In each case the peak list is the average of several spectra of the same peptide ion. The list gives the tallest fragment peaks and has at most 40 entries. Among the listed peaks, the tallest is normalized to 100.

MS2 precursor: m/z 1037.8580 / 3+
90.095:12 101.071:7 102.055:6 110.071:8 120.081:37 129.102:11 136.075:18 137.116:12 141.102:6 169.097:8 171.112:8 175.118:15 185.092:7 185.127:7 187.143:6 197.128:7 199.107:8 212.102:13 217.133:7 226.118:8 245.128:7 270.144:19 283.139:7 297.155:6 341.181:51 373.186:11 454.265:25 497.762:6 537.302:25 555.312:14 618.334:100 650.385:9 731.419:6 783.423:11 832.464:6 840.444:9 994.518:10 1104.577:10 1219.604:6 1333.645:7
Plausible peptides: {"TGAALTLDGA(me3)TFSSETTLNNGTNTIPFQAR": "60%"}
Interpreted peaks: 175.118 = y1, 618.334 = y5, 731.419 = y6, 832.464 = y7, 1104.577 = y10, 212.102 = b3-H2O, 283.139 = b4-H2O, 373.186 = int(PFQ), 101.071 = Imm-Q, 102.055 = Imm-E, 120.081 = Imm-F

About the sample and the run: Sample: Escherichia coli. Acquired with HCD fragmentation.